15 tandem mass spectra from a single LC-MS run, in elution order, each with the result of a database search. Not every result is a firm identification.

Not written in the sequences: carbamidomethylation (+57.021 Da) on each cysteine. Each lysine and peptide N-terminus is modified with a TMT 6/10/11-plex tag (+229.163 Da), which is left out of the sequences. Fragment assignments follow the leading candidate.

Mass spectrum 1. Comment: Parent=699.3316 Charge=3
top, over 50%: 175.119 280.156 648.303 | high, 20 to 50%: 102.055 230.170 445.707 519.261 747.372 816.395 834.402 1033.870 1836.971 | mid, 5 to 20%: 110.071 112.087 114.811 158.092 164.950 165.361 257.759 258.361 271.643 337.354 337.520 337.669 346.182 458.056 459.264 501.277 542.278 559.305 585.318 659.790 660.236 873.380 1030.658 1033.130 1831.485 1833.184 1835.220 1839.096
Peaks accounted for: y1 175.119; y3 346.182; y5 559.305; y5(2+) 280.156; y6(2+) 337.669; y8(2+) 445.707; b3 519.261; b4 648.303; b5 747.372; b6 834.402; y1-17 158.092; y5-17 542.278; y5-17(2+) 271.643; y8-17 873.380; b6-18 816.395; imm. E 102.055; imm. R-17 112.087; cleaved tag 230.170
Hits:
1. SSDEVSLEESEDGRGNR with an M+1 precursor 99%
Cleavages seen: 9 of 16 | Protein match: FERM, ARHGEF and pleckstrin domain-containing protein 2 (Farp2, Q91VS8) | Species: Mus musculus | Order not fixed by the main ion series: S1-D3, L7-E9, S10-E11, G13-R14, G15-N16

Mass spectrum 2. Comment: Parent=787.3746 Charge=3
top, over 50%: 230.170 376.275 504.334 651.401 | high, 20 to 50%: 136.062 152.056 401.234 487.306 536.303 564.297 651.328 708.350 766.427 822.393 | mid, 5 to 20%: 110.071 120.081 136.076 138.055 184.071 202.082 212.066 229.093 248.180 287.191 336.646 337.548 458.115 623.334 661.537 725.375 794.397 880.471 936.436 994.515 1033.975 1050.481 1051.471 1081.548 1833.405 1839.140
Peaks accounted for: y1 376.275; y2 504.334; y3 651.401; y4 766.427; y5 880.471; y6 994.515; y7 1081.548; b1 287.191; b2 401.234; b3 564.297; b4 651.328; b5 708.350; b6 822.393; b7 936.436; b8 1050.481; y2-17 487.306; a3 536.303; a4 623.334; a6 794.397; int(NS-18) 184.071; int(NS) 202.082; int(NN) 229.093; imm. F 120.081; imm. Y 136.076; cleaved tag 230.170
Hits:
1. GNYSGNNNNNSNNDFQK with an M+1 precursor 98%
Cleavages seen: 15 of 16 | Protein match: Thyroid hormone receptor-associated protein 3 (Thrap3, Q569Z6) | Species: Mus musculus | Order not fixed by the main ion series: none

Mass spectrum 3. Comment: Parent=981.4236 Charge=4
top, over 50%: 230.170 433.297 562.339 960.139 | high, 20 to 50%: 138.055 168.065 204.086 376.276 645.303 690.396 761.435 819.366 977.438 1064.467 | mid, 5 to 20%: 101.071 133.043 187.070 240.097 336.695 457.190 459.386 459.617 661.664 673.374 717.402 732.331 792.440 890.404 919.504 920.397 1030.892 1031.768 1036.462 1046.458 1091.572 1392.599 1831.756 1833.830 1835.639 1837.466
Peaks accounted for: y1 376.276; y2 433.297; y3 562.339; y4 690.396; y5 761.435; y7 919.504; b5 645.303; b6 732.331; b7 819.366; b8 890.404; b9 977.438; b10 1064.467; y4-17 673.374; y4-18(2+) 336.695; b10-18 1046.458; int(GE) 187.070; int(PTEE) 457.190; imm. Q 101.071; imm. C(cam) 133.043; cleaved tag 230.170
Hits:
1. EGGGDSSASSPTEEEQEQGEMSACSDEGTAQEGK with an M+3 precursor 80%

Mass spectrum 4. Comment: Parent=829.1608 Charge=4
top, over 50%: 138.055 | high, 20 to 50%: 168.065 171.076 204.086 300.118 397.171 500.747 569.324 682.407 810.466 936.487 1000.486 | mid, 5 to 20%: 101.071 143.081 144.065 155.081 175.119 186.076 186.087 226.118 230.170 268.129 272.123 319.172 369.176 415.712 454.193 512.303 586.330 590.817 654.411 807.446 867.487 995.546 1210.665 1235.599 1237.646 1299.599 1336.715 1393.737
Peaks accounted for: y1 175.119; y3 319.172; y6 586.330; y8(2+) 415.712; y10 1000.486; y10(2+) 500.747; y13 1299.599; b3 512.303; b4 569.324; b5 682.407; b6 810.466; b7 867.487; b8 995.546; b11 1237.646; b12 1336.715; b13 1393.737; y10-64 936.487; y13-64 1235.599; a5 654.411; int(GPA) 226.118; int(GPP[Oxidation]) 268.129; int(P[Oxidation]GE) 300.118; int(PP[Oxidation]GE) 397.171; imm. Q 101.071; cleaved tag 230.170
Hits:
1. GPQGLQGQQGGVGPAGPP[Oxidation]GEP[Oxidation]GEP[Oxidation]GPM[Oxidation]GPIGSR 25%
2. GPQGLQGQQGGVGPAGPP[Oxidation]GEP[Oxidation]GEP[Oxidation]GP[Oxidation]MGPIGSR 5%
The doubt is over which residue is modified.

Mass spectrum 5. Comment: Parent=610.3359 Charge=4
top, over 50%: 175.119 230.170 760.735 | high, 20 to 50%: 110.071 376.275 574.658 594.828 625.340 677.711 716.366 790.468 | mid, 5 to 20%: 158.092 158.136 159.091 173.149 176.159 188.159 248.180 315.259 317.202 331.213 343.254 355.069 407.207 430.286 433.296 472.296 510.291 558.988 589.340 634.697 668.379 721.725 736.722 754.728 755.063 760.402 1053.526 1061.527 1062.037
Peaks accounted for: y1 175.119; y3 407.207; y8(2+) 625.340; y10(3+) 574.658; b1 343.254; b2 472.296; b4 716.366; b6(2+) 594.828; b8(3+) 558.988; b10(3+) 634.697; b11(3+) 677.711; y1-17 158.092; a1 315.259; cleaved tag 230.170
Hits:
1. LEEDKDEKINEMTR with an M+1 precursor 99%
Cleavages seen: 8 of 13 | Protein match: Ankycorbin (Rai14, Q9EP71) | Species: Mus musculus | Order not fixed by the main ion series: E3-D4, K5-D6, E7-K8, I9-N10, M12-T13

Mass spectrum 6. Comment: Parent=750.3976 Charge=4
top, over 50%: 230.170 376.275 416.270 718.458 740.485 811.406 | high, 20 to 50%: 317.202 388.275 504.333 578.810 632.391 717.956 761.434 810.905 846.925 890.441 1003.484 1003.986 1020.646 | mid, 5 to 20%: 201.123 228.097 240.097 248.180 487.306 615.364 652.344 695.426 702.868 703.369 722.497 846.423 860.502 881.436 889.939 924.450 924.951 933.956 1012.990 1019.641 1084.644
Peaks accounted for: y1 376.275; y2 504.333; y3 632.391; y4 761.434; y5 860.502; b2 416.270; b3 487.306; b9(2+) 578.810; b10(2+) 652.344; b11(2+) 702.868; b13(2+) 810.905; b14(2+) 846.423; b15(2+) 889.939; y3-17 615.364; b16-18(2+) 924.450; b18-18(2+) 1003.484; b18-17(2+) 1003.986; a2 388.275; int(SL) 201.123; cleaved tag 230.170; b11(2+) 13C 703.369; b13(2+) 13C 811.406; b14(2+) 13C 846.925; b15(2+) 13C 890.441; b16-18(2+) 13C 924.951
Hits:
1. VSATERPADFTTDASSASLVEQQK with an M+2 precursor 98%
Cleavages seen: 13 of 23 | Protein match: Death-inducer obliterator 1 (Dido1, Q8C9B9) | Species: Mus musculus | Order not fixed by the main ion series: V1-S2, T4-D9, T12-D13, S16-L19

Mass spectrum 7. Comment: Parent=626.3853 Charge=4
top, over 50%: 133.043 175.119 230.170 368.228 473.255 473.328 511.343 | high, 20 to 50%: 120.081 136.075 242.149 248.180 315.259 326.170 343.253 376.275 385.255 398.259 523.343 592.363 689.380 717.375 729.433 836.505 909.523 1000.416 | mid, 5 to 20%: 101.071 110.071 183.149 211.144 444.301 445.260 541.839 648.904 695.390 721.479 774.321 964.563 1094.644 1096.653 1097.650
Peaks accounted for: y1 376.275; y2 473.328; y5(2+) 541.839; y6(2+) 592.363; y7(2+) 648.904; b2 398.259; b3 511.343; b5 721.479; b6 836.505; b7 964.563; int(PLD) 326.170; imm. Q 101.071; imm. H 110.071; cleaved tag 230.170
Hits:
1. PALPLDQLQITHKDPK with an M+1 precursor 90%
Cleavages seen: 10 of 15 | Protein match: Activating signal cointegrator 1 complex subunit 2 (Ascc2, Q91WR3) | Species: Mus musculus | Order not fixed by the main ion series: P1-A2, P4-L5, L8-Q9, H12-D14

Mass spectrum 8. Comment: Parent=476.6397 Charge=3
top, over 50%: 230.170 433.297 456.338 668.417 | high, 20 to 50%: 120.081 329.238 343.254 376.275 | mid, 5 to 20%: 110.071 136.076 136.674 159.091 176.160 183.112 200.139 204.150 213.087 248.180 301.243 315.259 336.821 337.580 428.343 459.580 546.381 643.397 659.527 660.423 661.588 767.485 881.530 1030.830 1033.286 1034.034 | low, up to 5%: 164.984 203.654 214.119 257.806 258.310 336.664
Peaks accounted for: y1 376.275; y2 433.297; y3 546.381; y4 660.423; b1 343.254; b2 456.338; b4 668.417; b5 767.485; b6 881.530; y4-17 643.397; a1 315.259; a2 428.343; int(PD) 213.087; int(VN) 214.119; cleaved tag 230.170
Hits:
1. ILPDVNLGK with an M+1 precursor 99%
Cleavages seen: 7 of 8 | Protein match: Sorting nexin-14 (Snx14, Q8BHY8) | Species: Mus musculus | Order not fixed by the main ion series: P3-D4

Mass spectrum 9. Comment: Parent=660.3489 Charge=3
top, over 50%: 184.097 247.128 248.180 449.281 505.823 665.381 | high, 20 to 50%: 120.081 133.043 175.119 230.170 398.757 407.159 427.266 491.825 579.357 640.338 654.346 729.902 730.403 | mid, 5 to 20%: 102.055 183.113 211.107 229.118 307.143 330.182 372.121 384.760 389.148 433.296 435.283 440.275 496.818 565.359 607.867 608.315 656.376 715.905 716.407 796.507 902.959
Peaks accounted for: none
Hits: unidentified

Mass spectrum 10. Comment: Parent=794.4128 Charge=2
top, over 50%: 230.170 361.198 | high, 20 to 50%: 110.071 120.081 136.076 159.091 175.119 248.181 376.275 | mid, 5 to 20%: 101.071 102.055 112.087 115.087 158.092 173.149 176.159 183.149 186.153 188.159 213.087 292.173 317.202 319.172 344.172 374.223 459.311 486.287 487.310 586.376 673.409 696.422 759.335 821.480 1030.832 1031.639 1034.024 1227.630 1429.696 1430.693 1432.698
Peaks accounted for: y1 175.119; y2 361.198; b1 317.202; b2 374.223; b3 487.310; b4 586.376; b5 673.409; y1-17 158.092; y2-17 344.172; a3 459.311; imm. Q 101.071; imm. R-17 112.087; imm. F 120.081; imm. Y 136.076; imm. W 159.091; cleaved tag 230.170
Hits:
1. SGLVSFYQDWR with an M+1 precursor 99%
Cleavages seen: 7 of 10 | Protein match: Angiopoietin-related protein 7 (Angptl7, Q8R1Q3) | Species: Mus musculus | Order not fixed by the main ion series: F6-D9

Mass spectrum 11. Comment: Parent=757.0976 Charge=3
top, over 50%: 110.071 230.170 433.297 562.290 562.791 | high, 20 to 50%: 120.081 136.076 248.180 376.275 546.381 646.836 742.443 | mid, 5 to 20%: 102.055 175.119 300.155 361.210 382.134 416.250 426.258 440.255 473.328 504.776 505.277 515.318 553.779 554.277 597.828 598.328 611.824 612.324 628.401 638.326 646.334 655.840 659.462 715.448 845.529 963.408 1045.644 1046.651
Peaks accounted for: y1 376.275; y2 433.297; y3 546.381; y4 659.462; y6 845.529; y8 1045.644; b1 416.250; b2 515.318; b3 628.401; b4 742.443; b5(2+) 440.255; b6(2+) 504.776; b7(2+) 562.290; b8(2+) 611.824; b7-17(2+) 553.779; b9-18(2+) 646.334; int(LGE) 300.155; int(HED) 382.134; imm. E 102.055; imm. H 110.071; cleaved tag 230.170; b6(2+) 13C 505.277; b7-17(2+) 13C 554.277; b7(2+) 13C 562.791; b8(2+) 13C 612.324; b9-18(2+) 13C 646.836; y8 13C 1046.651
Hits:
1. WVLNHEDVSLGELLGK with an M+2 precursor 99%
Cleavages seen: 13 of 15 | Protein match: Tyrosine-protein kinase Fer (Fer, P70451) | Species: Mus musculus | Order not fixed by the main ion series: S9-L10, G11-E12

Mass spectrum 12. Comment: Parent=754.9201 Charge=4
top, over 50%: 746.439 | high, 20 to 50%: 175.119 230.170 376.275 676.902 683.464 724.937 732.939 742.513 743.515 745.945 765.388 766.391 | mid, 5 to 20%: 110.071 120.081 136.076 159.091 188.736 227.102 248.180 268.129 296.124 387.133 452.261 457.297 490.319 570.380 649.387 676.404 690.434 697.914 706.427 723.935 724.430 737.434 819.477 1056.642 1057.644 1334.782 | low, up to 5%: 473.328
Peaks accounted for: y1 376.275; y2 490.319; y4 690.434; y5 819.477; b2 457.297; b3 570.380; b4 683.464; cleaved tag 230.170
Hits:
1. VQILPECVLPSTMSAVQLESLNK with an M+2 precursor 70%
2. VQILPECVLPSTMSAVQ[Deamidated]LESLNK with an M+1 precursor 20%
Either deamidation, or the instrument picked a heavier isotope.
Protein match: Protein cereblon (Crbn, Q8C7D2) | Species: Mus musculus

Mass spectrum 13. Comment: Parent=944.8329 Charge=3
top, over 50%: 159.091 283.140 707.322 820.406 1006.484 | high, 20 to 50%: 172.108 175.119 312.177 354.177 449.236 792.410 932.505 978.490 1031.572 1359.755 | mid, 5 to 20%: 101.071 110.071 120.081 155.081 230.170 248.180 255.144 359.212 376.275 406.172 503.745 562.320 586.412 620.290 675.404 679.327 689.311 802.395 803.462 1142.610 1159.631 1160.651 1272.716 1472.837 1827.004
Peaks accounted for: y1 175.119; y2 312.177; y3 449.236; y4 562.320; y5 675.404; y6 803.462; y7 932.505; y8 1031.572; y9 1159.631; y10 1272.716; y11 1359.755; y12 1472.837; b1 359.212; b3 620.290; b4 707.322; b5 820.406; b6 1006.484; y9-17 1142.610; b4-18 689.311; b5-18 802.395; a4 679.327; a5 792.410; a6 978.490; int(PG) 155.081; int(PGQ) 283.140; int(PGQA) 354.177; imm. Q 101.071; imm. H 110.071; imm. W 159.091; cleaved tag 230.170
Hits:
1. ETCSLWPGQALSLQVEQLLHHR with an M+1 precursor 99%
Cleavages seen: 17 of 21 | Protein match: Spermidine synthase (Srm, Q64674) | Species: Mus musculus | Order not fixed by the main ion series: T2-C3, P7-A10

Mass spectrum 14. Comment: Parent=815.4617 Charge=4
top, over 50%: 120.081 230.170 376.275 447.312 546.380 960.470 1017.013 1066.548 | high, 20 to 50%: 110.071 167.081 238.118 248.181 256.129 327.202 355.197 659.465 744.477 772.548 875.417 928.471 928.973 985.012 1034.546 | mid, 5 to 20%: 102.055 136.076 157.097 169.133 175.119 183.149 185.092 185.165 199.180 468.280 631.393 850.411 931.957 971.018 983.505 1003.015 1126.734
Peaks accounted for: y1 376.275; y2 447.312; y3 546.380; y4 659.465; y5 772.548; y9 1126.734; b6 850.411; b13(2+) 875.417; b14(2+) 931.957; b15(2+) 960.470; b16(2+) 1017.013; b17(2+) 1066.548; int(PS-28) 157.097; int(PS-18) 167.081; int(PS) 185.092; int(PSA-18) 238.118; int(PSA) 256.129; int(VPSA) 355.197; int(PSAVL) 468.280; imm. E 102.055; imm. F 120.081; cleaved tag 230.170
Hits:
1. AFSEADM[Oxidation]ERPLQELGLVPSAVLIVAK with an M+1 precursor 75%
2. AFSEADMERP[Oxidation]LQELGLVPSAVLIVAK with an M+1 precursor 15%
The doubt is over which residue is modified.
Protein match: UBX domain-containing protein 1 (Ubxn1, Q922Y1) | Species: Mus musculus

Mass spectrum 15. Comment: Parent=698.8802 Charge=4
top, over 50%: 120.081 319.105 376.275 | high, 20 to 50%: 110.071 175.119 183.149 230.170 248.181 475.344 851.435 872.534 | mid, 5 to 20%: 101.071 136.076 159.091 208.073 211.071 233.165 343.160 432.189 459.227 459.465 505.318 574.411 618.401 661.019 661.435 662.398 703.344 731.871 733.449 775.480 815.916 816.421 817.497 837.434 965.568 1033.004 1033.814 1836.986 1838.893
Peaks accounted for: y1 175.119; y5 662.398; y6 775.480; y7 872.534; b5 703.344; b6 816.421; b11(2+) 731.871; b13(2+) 815.916; b14(2+) 851.435; imm. F 120.081; cleaved tag 230.170
Hits:
1. DETGAIFIDRDPAAFAPILNFLR with an M+1 precursor 90%
Cleavages seen: 9 of 22 | Protein match: BTB/POZ domain-containing protein KCTD3 (Kctd3, Q8BFX3) | Species: Mus musculus | Order not fixed by the main ion series: D1-A5, F7-D11, P12-A13, F15-A16, L19-L22

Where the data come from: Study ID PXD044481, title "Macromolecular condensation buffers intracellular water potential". The sample was obtained from Mus musculus. The protein sample was treated with trypsin for digestion. Mass spectrometer Q Exactive, fragmentation HCD.